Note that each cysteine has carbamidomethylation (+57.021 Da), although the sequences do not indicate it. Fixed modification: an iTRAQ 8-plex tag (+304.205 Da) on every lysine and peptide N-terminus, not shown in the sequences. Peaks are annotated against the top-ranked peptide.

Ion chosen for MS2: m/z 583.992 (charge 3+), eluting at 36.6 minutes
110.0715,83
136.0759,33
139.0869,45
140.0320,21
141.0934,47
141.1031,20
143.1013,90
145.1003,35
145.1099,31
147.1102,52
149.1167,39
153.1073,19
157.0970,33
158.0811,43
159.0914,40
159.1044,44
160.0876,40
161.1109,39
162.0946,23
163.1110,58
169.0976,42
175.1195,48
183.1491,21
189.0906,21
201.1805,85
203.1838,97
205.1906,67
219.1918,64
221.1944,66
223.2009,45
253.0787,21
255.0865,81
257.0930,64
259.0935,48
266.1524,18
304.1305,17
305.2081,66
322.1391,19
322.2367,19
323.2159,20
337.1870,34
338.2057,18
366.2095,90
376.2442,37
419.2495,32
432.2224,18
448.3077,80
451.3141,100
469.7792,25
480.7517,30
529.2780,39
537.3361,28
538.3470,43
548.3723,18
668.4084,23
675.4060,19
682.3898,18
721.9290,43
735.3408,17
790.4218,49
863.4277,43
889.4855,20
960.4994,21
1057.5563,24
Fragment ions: [(451.3141, "y1 +K"), (538.3470, "y2 +S"), (675.4060, "y3 +H"), (338.2057, "y3^2"), (376.2442, "b1 +A"), (790.4218, "b5"), (889.4855, "b6 +V"), (1057.5563, "b7-H2O"), (110.0715, "imm H"), (159.0914, "imm W"), (305.2081, "tag ion")]
Candidate peptides: {"AVGEEVWHSK": "99%"}
Elemental formula: C65[13C]14H124N20[15N]2O22 | Theoretical neutral mass: 1748.9671 Da | Matched intensity: 19% | Bonds covered: 6 of 9 | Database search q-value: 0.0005 | Precursor neutral mass: 1748.954 Da | Residues the ladder does not order: V2-E5

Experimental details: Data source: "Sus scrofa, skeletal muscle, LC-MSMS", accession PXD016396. organism=Sus scrofa domesticus. Sample conditions: run type: fraction series; strain: Duroc x Landrace x Large White crossbred; material: longissimus dorsi skeletal muscle; multiplexed diets: control (1.31% lysine), lysine deficiency (0.83% lysine), lysine rescue, pooled reference; fraction: 10. The digestion used trypsin. Acquisition: HCD on Orbitrap Fusion.